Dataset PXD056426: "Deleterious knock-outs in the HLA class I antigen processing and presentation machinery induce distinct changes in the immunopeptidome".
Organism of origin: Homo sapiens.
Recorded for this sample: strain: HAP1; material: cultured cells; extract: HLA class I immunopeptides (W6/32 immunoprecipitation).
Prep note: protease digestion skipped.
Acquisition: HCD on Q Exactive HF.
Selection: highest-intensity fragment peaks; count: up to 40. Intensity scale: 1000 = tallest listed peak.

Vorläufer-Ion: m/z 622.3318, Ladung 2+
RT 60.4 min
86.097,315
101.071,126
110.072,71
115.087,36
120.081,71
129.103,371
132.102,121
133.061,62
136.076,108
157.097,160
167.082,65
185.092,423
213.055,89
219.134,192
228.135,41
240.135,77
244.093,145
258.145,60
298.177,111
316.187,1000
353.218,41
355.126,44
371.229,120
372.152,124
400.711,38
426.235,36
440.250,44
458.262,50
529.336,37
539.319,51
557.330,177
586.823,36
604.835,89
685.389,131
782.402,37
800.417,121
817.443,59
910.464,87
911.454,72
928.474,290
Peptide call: KELSVQDQPSL (confidence 99%)
Elemental formula: C53H90N14O20 | Theoretical neutral mass: 1242.6456 Da | Precursor mass error: +2.8 ppm | Source protein: CCR4-NOT transcription complex subunit 4 (CNOT4, O95628) | Location: 421-431 | Organism: Homo sapiens | Precursor neutral mass: 1242.649 Da
Fragment assignments:
86.10 → immonium L/I
101.07 → immonium Q
132.10 → y1
157.10 → internal PS-CO
167.08 → internal PS-H2O
185.09 → internal PS
219.13 → y2
228.14 → internal VQ
240.14 → b2-H2O
244.09 → internal QD
258.15 → b2
298.18 → y3-H2O
316.19 → y3
353.22 → b3-H2O
371.23 → b3
372.15 → internal QDQ
400.71 → b7++
426.24 → y4-H2O
440.25 → b4-H2O
458.26 → b4
529.34 → a5
539.32 → b5-H2O
557.33 → b5
685.39 → b6
782.40 → b7-H2O
800.42 → b7
910.46 → b8-H2O
911.45 → b8-NH3
928.47 → b8